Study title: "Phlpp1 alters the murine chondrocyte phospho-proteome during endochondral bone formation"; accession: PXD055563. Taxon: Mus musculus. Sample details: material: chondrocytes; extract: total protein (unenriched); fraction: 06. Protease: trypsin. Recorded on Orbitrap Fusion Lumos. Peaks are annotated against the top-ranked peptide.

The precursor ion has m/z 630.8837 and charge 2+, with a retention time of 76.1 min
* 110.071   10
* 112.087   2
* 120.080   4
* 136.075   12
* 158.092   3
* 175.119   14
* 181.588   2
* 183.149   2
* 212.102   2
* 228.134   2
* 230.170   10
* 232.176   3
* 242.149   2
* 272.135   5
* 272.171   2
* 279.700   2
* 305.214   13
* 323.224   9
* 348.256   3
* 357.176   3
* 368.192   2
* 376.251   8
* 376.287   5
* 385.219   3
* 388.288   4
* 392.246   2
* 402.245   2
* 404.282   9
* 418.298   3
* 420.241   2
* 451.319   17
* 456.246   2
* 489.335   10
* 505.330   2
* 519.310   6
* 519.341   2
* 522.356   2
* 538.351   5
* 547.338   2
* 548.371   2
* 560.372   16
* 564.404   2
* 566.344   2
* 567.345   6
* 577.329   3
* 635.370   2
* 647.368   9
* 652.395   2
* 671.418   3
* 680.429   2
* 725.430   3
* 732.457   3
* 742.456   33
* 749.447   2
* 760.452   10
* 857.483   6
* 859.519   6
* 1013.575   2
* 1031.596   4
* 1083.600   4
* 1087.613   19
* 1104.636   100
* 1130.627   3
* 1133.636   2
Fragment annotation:
  175.119 y1
  402.245 y3
  671.418 y6
  742.456 y7
  857.483 y8
  404.282 b1
  519.310 b2
  647.368 b4
  760.452 b5
  859.519 b6
  158.092 y1-NH3
  272.135 y2-NH3
  385.219 y3-NH3
  725.430 y7-NH3
  420.241 y8-H2O++
  376.287 a1
  732.457 a5
  242.149 int. AGL
  357.176 int. DAGL
  112.087 immonium R-NH3
  305.214 whole tag
Suggested sequence: [TMTpro]-VDAGLVLNR
ID confidence: secure
Next best: -
Modifications: a TMTpro tag on the N-terminus | Elemental formula: C49[13C]7H98N14[15N]2O16 | Calculated monoisotopic mass: 1259.7522 Da | Mass error: +0.5 ppm | Backbone bonds with an ion: 7 of 8 | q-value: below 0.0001 | Protein: Serine hydrolase-like protein (Serhl, Q9EPB5) | Taxon: Mus musculus | Precursor neutral mass: 1259.753 Da | Residues whose order the peaks leave open: L7-N8